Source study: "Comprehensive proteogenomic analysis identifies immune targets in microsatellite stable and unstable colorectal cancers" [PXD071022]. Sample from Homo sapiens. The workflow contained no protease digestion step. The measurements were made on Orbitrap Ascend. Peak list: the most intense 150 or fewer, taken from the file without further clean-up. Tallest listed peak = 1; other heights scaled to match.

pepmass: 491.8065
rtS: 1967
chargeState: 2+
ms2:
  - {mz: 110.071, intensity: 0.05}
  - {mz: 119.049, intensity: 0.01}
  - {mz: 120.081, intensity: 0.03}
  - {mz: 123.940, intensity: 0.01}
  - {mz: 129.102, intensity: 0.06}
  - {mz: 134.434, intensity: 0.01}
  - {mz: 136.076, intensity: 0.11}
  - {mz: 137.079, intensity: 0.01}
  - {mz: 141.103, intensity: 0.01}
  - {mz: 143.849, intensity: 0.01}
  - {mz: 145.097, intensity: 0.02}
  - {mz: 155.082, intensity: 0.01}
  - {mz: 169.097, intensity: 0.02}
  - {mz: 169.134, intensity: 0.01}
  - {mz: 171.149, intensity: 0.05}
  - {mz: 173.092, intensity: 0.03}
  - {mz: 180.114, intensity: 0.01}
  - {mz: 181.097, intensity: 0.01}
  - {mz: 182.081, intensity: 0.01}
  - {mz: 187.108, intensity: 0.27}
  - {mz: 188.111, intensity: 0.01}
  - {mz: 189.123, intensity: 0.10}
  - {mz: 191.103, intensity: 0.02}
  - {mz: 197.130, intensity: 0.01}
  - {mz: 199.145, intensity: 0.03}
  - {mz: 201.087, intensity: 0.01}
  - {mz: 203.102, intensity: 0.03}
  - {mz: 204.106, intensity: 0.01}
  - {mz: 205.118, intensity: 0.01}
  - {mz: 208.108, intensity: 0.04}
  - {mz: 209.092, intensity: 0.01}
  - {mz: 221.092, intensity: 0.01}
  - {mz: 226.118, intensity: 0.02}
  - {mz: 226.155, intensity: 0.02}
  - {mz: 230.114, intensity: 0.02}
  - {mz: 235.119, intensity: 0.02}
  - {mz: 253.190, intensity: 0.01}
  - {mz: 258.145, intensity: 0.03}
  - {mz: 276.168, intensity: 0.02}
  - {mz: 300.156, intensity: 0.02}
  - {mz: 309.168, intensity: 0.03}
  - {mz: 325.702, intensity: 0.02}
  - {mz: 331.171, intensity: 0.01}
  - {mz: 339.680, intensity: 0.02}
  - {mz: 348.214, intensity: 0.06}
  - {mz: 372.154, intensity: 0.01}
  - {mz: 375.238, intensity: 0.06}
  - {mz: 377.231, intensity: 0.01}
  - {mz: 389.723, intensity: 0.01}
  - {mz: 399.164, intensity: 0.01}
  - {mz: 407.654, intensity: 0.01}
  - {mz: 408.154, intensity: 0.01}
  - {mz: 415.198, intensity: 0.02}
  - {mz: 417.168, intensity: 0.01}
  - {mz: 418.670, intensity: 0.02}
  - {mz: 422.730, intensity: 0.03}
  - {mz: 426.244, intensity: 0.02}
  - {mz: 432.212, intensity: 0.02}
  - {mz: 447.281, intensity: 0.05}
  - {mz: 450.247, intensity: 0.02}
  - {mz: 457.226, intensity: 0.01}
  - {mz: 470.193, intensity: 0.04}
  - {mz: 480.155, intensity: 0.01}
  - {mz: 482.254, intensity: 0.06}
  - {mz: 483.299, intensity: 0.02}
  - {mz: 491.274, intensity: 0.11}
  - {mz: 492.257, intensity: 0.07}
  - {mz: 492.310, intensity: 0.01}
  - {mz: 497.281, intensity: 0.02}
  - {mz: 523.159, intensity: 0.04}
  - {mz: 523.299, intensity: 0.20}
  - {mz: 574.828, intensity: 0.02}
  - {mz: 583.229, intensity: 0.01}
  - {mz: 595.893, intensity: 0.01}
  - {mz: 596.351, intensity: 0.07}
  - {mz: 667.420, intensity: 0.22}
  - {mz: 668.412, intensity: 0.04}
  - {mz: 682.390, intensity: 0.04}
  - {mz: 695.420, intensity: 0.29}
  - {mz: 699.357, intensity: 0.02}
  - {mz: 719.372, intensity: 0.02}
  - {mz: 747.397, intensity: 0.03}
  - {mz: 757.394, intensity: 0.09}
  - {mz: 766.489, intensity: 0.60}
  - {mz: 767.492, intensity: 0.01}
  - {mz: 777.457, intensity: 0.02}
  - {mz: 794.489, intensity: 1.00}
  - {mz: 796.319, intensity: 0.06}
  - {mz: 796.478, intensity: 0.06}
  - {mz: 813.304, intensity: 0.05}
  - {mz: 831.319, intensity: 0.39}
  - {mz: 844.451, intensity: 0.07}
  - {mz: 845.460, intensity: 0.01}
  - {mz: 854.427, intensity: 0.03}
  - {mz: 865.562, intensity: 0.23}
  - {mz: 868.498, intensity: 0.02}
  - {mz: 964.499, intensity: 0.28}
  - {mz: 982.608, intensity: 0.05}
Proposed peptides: {"RPKDVVVVA": 0.95}
Modified residues: none
Formula: C44H79N13O12
Theoretical neutral mass: 981.5971 Da
Explained intensity: 42%
Cleavages seen: 5 of 8
From protein: Lysophosphatidic acid receptor 2 (LPAR2, Q9HBW0)
Location: 26-34
Organism: Homo sapiens
Observed mass: 981.598 Da
Order not shown by the fragments: R1-D4
Ions assigned:
y2	189.12
b4	497.28
b5	596.35
b6	695.42
b6^2	348.21
b7	794.49
b8^2	447.28
b7-NH3	777.46
a6	667.42
a7	766.49
precursor	982.61
a7 iso1	767.49